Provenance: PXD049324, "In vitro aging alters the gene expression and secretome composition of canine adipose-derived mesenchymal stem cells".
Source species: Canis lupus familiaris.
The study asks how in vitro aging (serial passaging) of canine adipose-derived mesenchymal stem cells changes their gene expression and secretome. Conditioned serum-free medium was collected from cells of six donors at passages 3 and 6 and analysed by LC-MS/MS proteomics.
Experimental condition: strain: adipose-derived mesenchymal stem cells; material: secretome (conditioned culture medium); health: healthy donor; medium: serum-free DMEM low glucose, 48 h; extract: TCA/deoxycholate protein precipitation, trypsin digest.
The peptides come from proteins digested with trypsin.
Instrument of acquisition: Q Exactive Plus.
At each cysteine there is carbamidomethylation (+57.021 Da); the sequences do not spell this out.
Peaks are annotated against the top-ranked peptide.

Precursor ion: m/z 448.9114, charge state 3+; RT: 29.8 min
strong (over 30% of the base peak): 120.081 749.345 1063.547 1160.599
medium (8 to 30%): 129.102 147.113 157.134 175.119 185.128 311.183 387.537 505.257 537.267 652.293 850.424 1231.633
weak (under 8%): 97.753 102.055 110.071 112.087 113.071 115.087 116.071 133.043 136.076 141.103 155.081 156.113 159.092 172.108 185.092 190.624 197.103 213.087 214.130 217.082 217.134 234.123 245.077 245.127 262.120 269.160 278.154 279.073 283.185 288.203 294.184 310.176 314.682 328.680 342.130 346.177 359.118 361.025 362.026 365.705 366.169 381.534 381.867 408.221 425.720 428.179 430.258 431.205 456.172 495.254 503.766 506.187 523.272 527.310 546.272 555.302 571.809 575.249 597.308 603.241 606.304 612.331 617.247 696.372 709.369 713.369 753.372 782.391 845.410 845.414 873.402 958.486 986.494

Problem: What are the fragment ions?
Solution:
112.087  R-NH3 immonium
120.081  F immonium
133.043  C(cam) immonium
155.081  internal PG
157.134  a2+
175.119  y1+
185.128  b2+
214.130  internal GR
217.134  internal PF-CO
245.127  internal PF
288.203  y2+
311.183  internal PGR
346.177  internal PFT
387.537  y10+++
425.720  y7++
431.205  y3-NH3+
495.254  y8-NH3++
503.766  y8++
505.257  y4+
523.272  y9-H2O++
555.302  internal PGRPF
606.304  y5+
753.372  y6+
850.424  y7+
1063.547  y9+
1160.599  y10+
1231.633  y11+

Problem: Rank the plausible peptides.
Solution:
- LAPGRPFTGCIR	0.99